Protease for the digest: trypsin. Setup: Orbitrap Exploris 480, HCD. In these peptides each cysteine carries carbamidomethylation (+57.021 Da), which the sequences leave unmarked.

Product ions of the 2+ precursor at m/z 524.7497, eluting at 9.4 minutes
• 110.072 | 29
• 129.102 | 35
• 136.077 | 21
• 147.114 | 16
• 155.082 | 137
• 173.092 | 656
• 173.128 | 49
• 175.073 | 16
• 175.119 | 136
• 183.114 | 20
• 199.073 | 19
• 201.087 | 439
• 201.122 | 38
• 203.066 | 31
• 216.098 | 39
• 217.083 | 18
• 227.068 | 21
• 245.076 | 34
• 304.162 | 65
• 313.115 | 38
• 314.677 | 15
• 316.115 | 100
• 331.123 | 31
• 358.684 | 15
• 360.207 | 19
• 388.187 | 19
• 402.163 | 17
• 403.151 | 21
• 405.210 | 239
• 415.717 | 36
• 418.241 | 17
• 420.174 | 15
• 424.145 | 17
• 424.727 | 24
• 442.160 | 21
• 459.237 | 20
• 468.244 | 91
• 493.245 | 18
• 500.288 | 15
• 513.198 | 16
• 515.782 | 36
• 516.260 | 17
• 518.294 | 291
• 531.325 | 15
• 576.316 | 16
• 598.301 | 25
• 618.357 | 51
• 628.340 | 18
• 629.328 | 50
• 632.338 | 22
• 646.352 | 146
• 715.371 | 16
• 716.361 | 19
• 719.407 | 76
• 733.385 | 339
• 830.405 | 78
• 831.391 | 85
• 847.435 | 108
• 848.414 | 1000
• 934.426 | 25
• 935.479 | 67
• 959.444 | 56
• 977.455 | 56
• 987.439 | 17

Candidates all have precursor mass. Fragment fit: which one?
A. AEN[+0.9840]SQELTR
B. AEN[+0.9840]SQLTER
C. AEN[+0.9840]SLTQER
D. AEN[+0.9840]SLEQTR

(B)
Matched b and y fragment ions: 9 for A, 11 for B, 9 for C and 8 for D.

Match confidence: 99%
Labelled peaks: a(2) = 173.092, int. N[+0.9840]S-CO = 175.073, y(1) = 175.119, b(2) = 201.087, int. N[+0.9840]S = 203.066, int. SQ = 216.098, int. EN[+0.9840]-CO = 217.083, int. EN[+0.9840]-H2O = 227.068, int. EN[+0.9840] = 245.076, y(2) = 304.162, int. N[+0.9840]SQ-H2O = 313.115, y(5)-H2O++ = 314.677, b(3) = 316.115, int. N[+0.9840]SQ = 331.123, y(6)-NH3++ = 358.684, y(3)-NH3 = 388.187, b(4) = 403.151, y(3) = 405.210, y(4)-H2O = 500.288, b(5)-H2O = 513.198, y(4) = 518.294, y(5)-H2O = 628.340, y(5)-NH3 = 629.328, y(5) = 646.352, y(6)-H2O = 715.371, y(6)-NH3 = 716.361, y(6) = 733.385, y(7)-H2O = 830.405, y(7)-NH3 = 831.391, y(7) = 848.414, y(8)-H2O = 959.444, y(8) = 977.455